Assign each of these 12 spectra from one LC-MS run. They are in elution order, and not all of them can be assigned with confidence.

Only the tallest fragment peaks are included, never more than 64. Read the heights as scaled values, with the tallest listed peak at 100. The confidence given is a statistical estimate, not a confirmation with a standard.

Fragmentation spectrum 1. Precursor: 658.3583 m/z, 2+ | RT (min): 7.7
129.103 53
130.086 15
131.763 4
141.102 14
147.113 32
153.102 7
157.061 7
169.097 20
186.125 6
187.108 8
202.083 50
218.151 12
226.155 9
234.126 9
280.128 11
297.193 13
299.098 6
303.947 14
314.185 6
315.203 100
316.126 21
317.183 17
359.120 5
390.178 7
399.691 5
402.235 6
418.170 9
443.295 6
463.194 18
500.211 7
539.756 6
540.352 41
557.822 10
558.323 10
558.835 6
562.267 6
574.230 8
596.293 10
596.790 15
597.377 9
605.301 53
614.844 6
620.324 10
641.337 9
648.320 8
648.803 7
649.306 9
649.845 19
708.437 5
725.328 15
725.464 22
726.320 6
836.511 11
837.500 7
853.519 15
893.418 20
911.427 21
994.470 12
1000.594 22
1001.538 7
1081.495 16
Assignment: SNNFQK[Carbamidomethyl]PKPAK
ID confidence: 0.75
Runners-up: other (0.25)
Fragment ions: 129.103 y1-H2O, 130.086 y1-NH3, 141.102 internal PA-CO, 147.113 y1, 169.097 internal PA, 202.083 b2, 218.151 y2, 226.155 internal PK, 297.193 y3-H2O, 299.098 b3-NH3, 314.185 internal QK[Carbamidomethyl], 315.203 y3, 316.126 b3, 390.178 internal NFQ, 443.295 y4, 463.194 b4, 540.352 y5, 557.822 y9^2, 558.323 y9^2 iso1, 574.230 b5-NH3, 614.844 y10^2, 649.845 prec-NH3^2, 708.437 y6-NH3, 725.464 y6, 853.519 y7, 1000.594 y8

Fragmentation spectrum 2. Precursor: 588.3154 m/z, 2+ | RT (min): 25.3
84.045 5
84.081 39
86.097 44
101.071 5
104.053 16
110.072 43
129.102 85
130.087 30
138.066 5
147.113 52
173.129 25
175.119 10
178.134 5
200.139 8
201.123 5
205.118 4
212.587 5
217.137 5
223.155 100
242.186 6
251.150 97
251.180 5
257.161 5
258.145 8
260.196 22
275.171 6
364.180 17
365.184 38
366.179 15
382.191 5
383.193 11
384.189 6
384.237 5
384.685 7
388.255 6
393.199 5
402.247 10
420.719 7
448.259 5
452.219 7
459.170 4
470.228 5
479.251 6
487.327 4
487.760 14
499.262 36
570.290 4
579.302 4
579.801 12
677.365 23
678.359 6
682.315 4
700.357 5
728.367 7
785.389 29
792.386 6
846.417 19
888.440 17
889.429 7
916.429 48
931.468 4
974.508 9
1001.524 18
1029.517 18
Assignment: NLRN[Deamidated]TQGMLK
ID confidence: 0.98
Modifications: deamidation on N4 | Calculated monoisotopic mass: 1174.6128 Da | From protein: Myosin-4 (Myh4, Q5SX39) | Location: 1646-1655 | Stretches of unproven order: N1-R3, T5-Q6
Fragment ions: 84.045 imm(Q-NH3), 84.081 imm(K-NH3), 86.097 imm(L/I), 101.071 imm(Q), 104.053 imm(M), 129.102 y1-H2O, 130.087 y1-NH3, 147.113 y1, 200.139 a2, 242.186 y2-H2O, 260.196 y2, 384.189 b7-H2O^2, 384.237 b3, 384.685 b7-NH3^2, 393.199 b7^2, 448.259 y4, 499.262 b4, 579.302 prec-H2O^2, 579.801 prec-NH3^2, 677.365 y6, 728.367 b6, 785.389 b7, 792.386 y7, 888.440 a8, 916.429 b8, 931.468 y8-NH3, 1001.524 a9, 1029.517 b9

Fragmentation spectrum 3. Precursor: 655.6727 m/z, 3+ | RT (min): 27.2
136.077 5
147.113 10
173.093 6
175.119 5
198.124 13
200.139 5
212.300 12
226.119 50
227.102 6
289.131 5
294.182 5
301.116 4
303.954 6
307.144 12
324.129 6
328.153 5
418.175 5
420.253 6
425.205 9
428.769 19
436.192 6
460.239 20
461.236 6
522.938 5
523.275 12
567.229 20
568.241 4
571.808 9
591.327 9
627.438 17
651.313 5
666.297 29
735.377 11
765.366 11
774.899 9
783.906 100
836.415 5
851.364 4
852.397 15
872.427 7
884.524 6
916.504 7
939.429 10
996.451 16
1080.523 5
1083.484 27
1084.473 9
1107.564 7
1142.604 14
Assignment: ATPQPPETPEVTQKPSEK isolated at M+1
ID confidence: 0.90
Modifications: none | Calculated monoisotopic mass: 1962.9898 Da | From protein: Cardiomyopathy-associated protein 5 (Cmya5, Q70KF4) | Location: 1938-1955 | Stretches of unproven order: A1-T2, P3-Q4, P6-T8, V11-K14, P15-E17
Fragment ions: 147.113 y1, 173.093 b2, 328.153 internal PET, 425.205 internal PPET, 460.239 y4, 523.275 y9^2, 571.808 y10^2, 735.377 y13^2, 774.899 y14-H2O^2, 783.906 y14^2, 836.415 b16-NH3^2, 916.504 y8, 1142.604 y10

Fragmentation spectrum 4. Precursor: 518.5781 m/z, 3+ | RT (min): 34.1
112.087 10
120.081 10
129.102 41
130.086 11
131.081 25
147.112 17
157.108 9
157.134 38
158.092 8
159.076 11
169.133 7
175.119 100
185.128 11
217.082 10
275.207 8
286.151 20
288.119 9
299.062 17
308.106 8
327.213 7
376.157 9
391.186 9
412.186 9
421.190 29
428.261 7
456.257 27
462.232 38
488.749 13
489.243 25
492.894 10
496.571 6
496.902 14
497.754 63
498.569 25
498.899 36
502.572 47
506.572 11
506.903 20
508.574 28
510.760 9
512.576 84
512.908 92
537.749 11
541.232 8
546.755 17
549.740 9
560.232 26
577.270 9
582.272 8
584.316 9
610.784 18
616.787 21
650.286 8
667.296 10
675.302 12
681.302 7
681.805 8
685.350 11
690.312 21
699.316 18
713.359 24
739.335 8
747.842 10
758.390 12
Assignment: RVAEQELLDASER plus a calcium ion in place of two protons (+37.947 Da), site not determined
ID confidence: 0.90
From protein: Myosin-4 (Myh4, Q5SX39) | Location: 1704-1716
Fragment ions: 112.087 imm(R-NH3), 120.081 b2-NH3^2, 131.081 internal AS-CO, 157.108 y1-H2O, 158.092 y1-NH3, 159.076 internal AS, 175.119 y1, 217.082 internal SE, 286.151 y2-H2O, 288.119 internal ASE, 308.106 y5^2, 327.213 b3, 412.186 y7-H2O^2, 421.190 y7^2, 428.261 a4, 456.257 b4, 462.232 y4, 512.576 prec-H2O^3, 512.908 prec-NH3^3, 537.749 b9-H2O^2, 541.232 y9-NH3^2, 546.755 b9^2, 549.740 y9^2, 582.272 b10^2, 584.316 b5, 616.787 b11-H2O^2, 681.302 b12-H2O^2, 681.805 b12-H2O^2 iso1, 690.312 b12^2, 699.316 y12^2, 713.359 b6

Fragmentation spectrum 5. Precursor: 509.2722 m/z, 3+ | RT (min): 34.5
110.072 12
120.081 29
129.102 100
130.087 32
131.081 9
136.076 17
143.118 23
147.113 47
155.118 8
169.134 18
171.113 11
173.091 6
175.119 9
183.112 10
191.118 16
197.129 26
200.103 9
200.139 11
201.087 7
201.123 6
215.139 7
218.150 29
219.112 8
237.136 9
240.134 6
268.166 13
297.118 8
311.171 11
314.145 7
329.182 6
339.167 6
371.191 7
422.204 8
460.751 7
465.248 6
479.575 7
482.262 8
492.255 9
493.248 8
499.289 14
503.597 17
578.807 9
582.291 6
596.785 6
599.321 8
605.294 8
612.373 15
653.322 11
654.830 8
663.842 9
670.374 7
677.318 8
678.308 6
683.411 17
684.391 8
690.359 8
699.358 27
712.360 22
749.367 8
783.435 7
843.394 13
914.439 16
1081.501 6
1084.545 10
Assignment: unassigned

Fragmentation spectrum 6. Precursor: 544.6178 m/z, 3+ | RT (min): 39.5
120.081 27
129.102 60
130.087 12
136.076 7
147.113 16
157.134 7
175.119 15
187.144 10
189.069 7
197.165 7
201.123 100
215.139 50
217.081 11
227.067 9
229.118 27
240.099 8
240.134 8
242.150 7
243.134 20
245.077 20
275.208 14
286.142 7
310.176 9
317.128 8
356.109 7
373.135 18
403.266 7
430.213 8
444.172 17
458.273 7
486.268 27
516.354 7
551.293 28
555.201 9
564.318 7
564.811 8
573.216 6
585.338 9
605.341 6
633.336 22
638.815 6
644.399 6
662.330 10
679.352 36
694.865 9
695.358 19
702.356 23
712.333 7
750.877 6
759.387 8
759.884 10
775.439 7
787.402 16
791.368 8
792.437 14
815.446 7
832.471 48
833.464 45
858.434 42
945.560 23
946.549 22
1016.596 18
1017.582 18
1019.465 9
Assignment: IEDEQALGMQLQKK isolated at M+1
ID confidence: 0.60
Runners-up: IEDEQ[Deamidated]ALGMQLQKK (0.30); other (0.10)
The extra dalton could be deamidation or an isotope peak.
Fragment ions for the leading candidate: 129.102 y1-H2O, 130.087 y1-NH3, 147.113 y1, 215.139 a2, 242.150 internal ALG, 243.134 b2, 275.208 y2, 317.128 internal GMQ, 373.135 internal DEQ, 403.266 y3, 430.213 internal LGMQ, 444.172 internal DEQA, 516.354 y4, 564.318 y10-NH3^2, 644.399 y5, 694.865 y12^2, 750.877 y13-NH3^2, 759.387 y13^2, 759.884 y13^2 iso1, 775.439 y6, 815.446 y7-NH3, 832.471 y7, 945.560 y8, 1016.596 y9

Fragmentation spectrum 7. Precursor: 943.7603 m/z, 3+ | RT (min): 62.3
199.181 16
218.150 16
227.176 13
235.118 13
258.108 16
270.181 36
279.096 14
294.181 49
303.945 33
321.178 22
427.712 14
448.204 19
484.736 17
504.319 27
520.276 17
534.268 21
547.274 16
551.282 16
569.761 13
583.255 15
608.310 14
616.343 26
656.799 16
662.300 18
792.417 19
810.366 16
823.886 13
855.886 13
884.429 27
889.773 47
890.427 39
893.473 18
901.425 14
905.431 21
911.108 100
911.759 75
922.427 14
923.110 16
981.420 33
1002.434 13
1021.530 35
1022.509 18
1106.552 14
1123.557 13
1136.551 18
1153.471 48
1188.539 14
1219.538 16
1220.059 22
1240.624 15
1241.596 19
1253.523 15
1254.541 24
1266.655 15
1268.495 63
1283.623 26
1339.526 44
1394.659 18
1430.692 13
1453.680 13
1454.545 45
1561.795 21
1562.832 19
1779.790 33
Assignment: RRAGAEGSS[Phospho]NVFSM[Oxidation]FDQTQIQEFK
ID confidence: 0.65
Runners-up: RRAGAEGS[Phospho]SNVFSM[Oxidation]FDQTQIQEFK (0.30)
The site of the modification is ambiguous.
From protein: Myosin regulatory light chain 11 (Myl11, P97457) | Location: 8-31
Fragment ions for the leading candidate: 258.108 internal GAE, 294.181 y2, 321.178 b6^2, 427.712 b9-H3PO4^2, 484.736 b10-H3PO4^2, 534.268 b11-H3PO4^2, 551.282 y4, 583.255 b11^2, 656.799 b12^2, 792.417 y6, 823.886 y13-H2O^2, 855.886 b16-H3PO4^2, 893.473 y7, 911.108 prec-H3PO4^3, 922.427 prec-CH4SO^3, 1021.530 y8, 1136.551 y9, 1219.538 b22-H3PO4^2, 1283.623 y10

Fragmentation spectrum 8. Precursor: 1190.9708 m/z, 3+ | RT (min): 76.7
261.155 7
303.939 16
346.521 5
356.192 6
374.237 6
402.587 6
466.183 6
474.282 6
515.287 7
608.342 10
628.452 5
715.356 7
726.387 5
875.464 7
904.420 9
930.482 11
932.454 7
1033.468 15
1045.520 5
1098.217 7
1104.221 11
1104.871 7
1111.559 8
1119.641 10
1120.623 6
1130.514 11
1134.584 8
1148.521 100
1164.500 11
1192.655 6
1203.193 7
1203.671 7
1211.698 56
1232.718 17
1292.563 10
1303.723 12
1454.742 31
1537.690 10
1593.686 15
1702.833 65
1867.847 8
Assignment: KATVDAEGNFDPRPVETLNVIIPEKLDSFINK isolated at M+1
ID confidence: 0.60
Runners-up: other (0.40)
Fragment ions: 261.155 y2, 374.237 y3, 515.287 b5, 608.342 y5, 715.356 b7, 1130.514 b11-H2O, 1148.521 b11, 1203.193 y21-NH3^2, 1211.698 y21^2, 1303.723 y11

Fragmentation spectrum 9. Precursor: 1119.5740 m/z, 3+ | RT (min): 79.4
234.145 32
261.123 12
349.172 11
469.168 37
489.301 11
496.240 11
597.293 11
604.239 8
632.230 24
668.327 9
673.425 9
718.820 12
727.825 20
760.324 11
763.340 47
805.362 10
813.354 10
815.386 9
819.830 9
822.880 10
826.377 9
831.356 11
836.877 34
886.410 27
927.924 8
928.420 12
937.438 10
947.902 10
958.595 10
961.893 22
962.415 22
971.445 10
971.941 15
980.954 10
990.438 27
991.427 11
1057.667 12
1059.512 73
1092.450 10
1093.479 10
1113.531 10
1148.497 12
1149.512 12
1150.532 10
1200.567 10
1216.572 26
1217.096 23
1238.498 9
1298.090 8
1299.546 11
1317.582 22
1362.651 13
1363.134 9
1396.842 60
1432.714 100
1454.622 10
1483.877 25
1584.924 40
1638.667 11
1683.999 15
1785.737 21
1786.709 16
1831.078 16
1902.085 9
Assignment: NFTGRNDANPETHAFVTSPEIVTALAIAGTLK isolated at M+1
ID confidence: 0.60
Runners-up: other (0.40)
Fragment ions: 489.301 y5, 673.425 y7, 718.820 b13-H2O^2, 727.825 b13^2, 763.340 b14^2, 805.362 b7, 836.877 b15^2, 886.410 b16^2, 927.924 b17-H2O^2, 928.420 b17-NH3^2, 958.595 y10, 971.445 b18-H2O^2, 971.941 b18-NH3^2, 990.438 b9, 1057.667 y11, 1317.582 b12, 1396.842 y14, 1483.877 y15, 1584.924 y16, 1683.999 y17, 1831.078 y18, 1902.085 y19

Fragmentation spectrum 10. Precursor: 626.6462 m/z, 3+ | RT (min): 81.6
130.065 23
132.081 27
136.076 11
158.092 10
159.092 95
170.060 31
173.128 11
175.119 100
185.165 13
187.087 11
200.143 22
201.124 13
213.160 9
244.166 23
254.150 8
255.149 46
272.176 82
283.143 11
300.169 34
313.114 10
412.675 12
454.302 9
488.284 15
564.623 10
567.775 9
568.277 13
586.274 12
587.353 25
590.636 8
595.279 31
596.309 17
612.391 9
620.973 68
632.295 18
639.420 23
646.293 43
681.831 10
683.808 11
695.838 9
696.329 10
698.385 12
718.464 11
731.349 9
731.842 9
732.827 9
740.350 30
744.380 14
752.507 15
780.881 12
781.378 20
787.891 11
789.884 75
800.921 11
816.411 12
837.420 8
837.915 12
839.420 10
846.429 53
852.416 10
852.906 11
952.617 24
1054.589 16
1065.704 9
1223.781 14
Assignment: WLVLC[Carbamidomethyl]NPGLAEVIAER, carrying a calcium ion in place of two protons (+37.947 Da) at an undetermined site
ID confidence: 0.40
Runners-up: other (0.60)
Fragment ions: 158.092 y1-NH3, 159.092 imm(W), 175.119 y1, 185.165 internal LV-CO, 213.160 internal LV, 272.176 a2, 300.169 b2, 488.284 y4, 564.623 y15^3, 587.353 y5, 595.279 y11-NH3^2, 620.973 prec-NH3^3, 683.808 y12^2, 731.349 y13-H2O^2, 731.842 y13-NH3^2, 740.350 y13^2, 780.881 y14-H2O^2, 781.378 y14-NH3^2, 789.884 y14^2, 837.420 y15-H2O^2, 837.915 y15-NH3^2, 846.429 y15^2

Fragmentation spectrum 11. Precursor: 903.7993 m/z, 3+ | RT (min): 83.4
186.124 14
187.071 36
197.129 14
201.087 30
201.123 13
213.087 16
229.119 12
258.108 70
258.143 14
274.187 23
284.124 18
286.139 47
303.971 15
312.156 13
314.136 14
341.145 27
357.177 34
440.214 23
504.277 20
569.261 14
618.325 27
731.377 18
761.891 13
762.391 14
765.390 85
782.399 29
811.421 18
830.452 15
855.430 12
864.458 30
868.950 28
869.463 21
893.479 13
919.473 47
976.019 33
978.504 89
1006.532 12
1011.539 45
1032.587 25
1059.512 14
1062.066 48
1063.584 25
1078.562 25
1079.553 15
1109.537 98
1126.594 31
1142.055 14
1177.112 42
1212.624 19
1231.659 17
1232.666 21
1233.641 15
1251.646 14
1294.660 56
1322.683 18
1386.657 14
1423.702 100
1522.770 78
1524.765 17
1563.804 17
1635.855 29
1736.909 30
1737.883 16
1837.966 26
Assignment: VGEATETALTTLVEK[Carbamidomethyl]MNVFNTEVR
ID confidence: 0.90
Modifications: carbamidomethylation on K15 | Calculated monoisotopic mass: 2708.3691 Da | From protein: Sarcoplasmic/endoplasmic reticulum calcium ATPase 1 (Atp2a1, Q8R429) | Location: 437-460 | Stretches of unproven order: V1-E3, T21-E22, V23-R24
Fragment ions: 187.071 internal GE, 201.087 internal EA, 201.123 internal VE-CO, 229.119 internal VE, 258.108 internal GEA, 258.143 a3, 274.187 y2, 286.139 b3, 357.177 b4, 440.214 b5-H2O, 504.277 y4, 569.261 b6-H2O, 618.325 y5, 761.891 y12^2, 762.391 y12^2 iso1, 765.390 y6, 864.458 y7, 868.950 y14^2, 919.473 y15^2, 976.019 y16^2, 978.504 y8, 1011.539 y17^2, 1062.066 y18^2, 1109.537 y9, 1126.594 y19^2, 1177.112 y20^2, 1212.624 y21^2, 1294.660 y10, 1423.702 y11, 1522.770 y12, 1635.855 y13, 1736.909 y14, 1837.966 y15

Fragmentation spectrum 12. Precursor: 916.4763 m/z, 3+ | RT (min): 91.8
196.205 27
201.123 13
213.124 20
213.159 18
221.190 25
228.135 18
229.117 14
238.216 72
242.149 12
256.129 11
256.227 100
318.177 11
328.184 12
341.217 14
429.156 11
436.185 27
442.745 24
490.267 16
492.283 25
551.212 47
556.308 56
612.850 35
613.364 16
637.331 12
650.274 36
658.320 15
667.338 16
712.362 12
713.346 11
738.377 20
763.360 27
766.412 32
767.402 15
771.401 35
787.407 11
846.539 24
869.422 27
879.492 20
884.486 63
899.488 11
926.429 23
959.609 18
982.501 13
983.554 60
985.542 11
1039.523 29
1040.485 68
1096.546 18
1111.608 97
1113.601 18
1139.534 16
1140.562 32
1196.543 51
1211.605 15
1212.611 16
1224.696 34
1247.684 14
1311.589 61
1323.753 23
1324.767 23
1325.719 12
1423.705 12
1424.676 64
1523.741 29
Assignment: ISHTDLVIGC[Carbamidomethyl]LVDLATGLMTFTANGK
ID confidence: 0.99
Modifications: carbamidomethylation on C10 | Calculated monoisotopic mass: 2746.4034 Da | From protein: Ryanodine receptor 1 (Ryr1, E9PZQ0) | Location: 1510-1535 | Stretches of unproven order: I1-S2, H3-L6, G9-C10, L11-D13, T22-A23, N24-K26
Fragment ions: 201.123 b2, 318.177 y3, 490.267 y5, 637.331 y6, 667.338 b6, 712.362 b13^2, 738.377 y7, 766.412 b7, 869.422 y8, 879.492 b8, 982.501 y9, 1039.523 y10, 1096.546 b10, 1140.562 y11, 1211.605 y12, 1212.611 y12 iso1
Apparently also in the isolation window: IGRSEVELVQIVIDGVNYLVDC[Carbamidomethyl]EK (3+, m/z 916.48): 436.185 y3, 551.212 y4, 763.360 y6, 771.401 b7, 884.486 b8, 926.429 y7, 983.554 b9, 1111.608 b10, 1139.534 y9, 1224.696 b11, 1311.589 y11, 1323.753 b12, 1424.676 y12, 1523.741 y13

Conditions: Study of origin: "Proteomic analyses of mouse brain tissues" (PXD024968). In terms of species, the sample is from Mus musculus. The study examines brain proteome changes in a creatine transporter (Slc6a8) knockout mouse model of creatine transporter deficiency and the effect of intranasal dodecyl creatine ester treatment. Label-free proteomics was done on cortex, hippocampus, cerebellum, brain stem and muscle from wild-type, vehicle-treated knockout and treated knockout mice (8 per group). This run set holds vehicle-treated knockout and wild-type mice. Cleavage enzyme: trypsin. For these measurements the instrument was Q Exactive HF and fragmentation was done by HCD.